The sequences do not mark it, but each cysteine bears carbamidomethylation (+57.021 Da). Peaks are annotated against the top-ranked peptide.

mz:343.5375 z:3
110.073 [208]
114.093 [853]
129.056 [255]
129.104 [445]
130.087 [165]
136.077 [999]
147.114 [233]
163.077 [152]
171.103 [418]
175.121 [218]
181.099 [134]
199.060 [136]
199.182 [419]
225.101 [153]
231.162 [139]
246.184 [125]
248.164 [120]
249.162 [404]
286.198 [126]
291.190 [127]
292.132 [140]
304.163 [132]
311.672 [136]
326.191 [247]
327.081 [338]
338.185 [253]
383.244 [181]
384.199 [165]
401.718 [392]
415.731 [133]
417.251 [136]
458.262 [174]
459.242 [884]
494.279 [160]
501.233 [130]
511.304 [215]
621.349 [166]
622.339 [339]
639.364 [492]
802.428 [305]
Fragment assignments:
* 147.114 = y1 +K
* 246.184 = y2 +V
* 383.244 = y3 +H
* 511.304 = y4 +Q
* 639.364 = y5 +Q
* 802.428 = y6 +Y
* 401.718 = y6²⁺
* 458.262 = y7²⁺ +L
* 129.104 = y1-H2O
* 130.087 = y1-NH3
* 494.279 = y4-NH3
* 622.339 = y5-NH3
* 311.672 = y5-NH3²⁺
* 199.182 = a2
* 292.132 = int(YQ)
* 110.073 = immonium H
* 136.077 = immonium Y
Ranking:
* ILYQQHVK (confidence 99%)
Molecular formula: C48H77N13O12
Calculated monoisotopic mass: 1027.5815 Da
Bond coverage: 7 of 7
Protein match: Docking protein 3 (DOK3, Q7L591)
Organism: Homo sapiens

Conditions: In terms of species, the sample is from Homo sapiens. Fragmentation technique: HCD.